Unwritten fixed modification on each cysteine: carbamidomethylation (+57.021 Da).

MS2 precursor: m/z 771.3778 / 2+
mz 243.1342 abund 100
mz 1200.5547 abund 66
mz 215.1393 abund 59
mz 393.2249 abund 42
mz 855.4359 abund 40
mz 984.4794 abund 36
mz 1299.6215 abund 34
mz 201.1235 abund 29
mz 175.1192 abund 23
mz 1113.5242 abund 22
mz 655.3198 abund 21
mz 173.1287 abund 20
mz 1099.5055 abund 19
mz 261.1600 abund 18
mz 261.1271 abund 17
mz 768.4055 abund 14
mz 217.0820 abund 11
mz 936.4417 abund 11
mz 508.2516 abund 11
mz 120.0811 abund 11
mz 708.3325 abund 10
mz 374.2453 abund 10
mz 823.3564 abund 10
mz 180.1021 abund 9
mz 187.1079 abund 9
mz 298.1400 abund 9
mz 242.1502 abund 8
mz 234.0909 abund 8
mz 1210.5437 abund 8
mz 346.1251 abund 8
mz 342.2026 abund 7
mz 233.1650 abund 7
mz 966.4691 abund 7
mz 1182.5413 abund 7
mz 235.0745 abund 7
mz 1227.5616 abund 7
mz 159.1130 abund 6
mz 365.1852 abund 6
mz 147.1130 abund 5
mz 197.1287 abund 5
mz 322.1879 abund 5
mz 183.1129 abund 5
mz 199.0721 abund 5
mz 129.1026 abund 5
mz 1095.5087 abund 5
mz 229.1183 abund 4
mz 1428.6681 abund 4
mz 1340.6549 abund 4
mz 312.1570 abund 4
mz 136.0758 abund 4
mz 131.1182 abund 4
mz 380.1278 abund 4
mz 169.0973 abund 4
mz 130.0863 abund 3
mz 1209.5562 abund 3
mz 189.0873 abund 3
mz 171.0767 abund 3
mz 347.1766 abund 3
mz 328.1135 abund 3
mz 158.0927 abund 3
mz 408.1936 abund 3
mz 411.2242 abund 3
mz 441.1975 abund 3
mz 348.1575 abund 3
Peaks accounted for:
imm(F): 120.0811
y1-NH3: 158.0927
internal VS-CO: 159.1130
internal VS-H2O: 169.0973
internal SL-CO: 173.1287
y1: 175.1192
internal SL-H2O: 183.1129
internal VS: 187.1079
internal SE-CO: 189.0873
internal SE-H2O: 199.0721
internal SL: 201.1235
a2: 215.1393
internal SE: 217.0820
internal EV: 229.1183
internal LF-CO: 233.1650
b2: 243.1342
internal LF: 261.1600
y2: 322.1879
internal SEE-H2O: 328.1135
b3: 342.2026
internal SEE: 346.1251
y3: 393.2249
b4-H2O: 411.2242
y4: 508.2516
y5: 655.3198
y6: 768.4055
y7: 855.4359
y8-H2O: 966.4691
y8: 984.4794
y9-H2O: 1095.5087
y9: 1113.5242
y10-H2O: 1182.5413
y10: 1200.5547
y11: 1299.6215
y12: 1428.6681
Ranking:
#1 LEVSEESLFDAFR: 99%
Modifications: none
Formula: C69H104N16O24
Share of listed intensity explained: 77%
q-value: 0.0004
Neutral mass: 1540.741 Da
Order taken from the database: none

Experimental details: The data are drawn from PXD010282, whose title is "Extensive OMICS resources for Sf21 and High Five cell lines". Species in the dataset: Spodoptera frugiperda and Trichoplusia ni. Sample conditions: strain: Sf21; material: cells; extract: tryptic peptides, high pH reversed-phase prefractionated; method: MaxQuant Andromeda peak list, HCD FTMS. The proteins were cleaved with trypsin. Processing: isotope clusters collapsed and converted to charge 1; other peaks left as measured.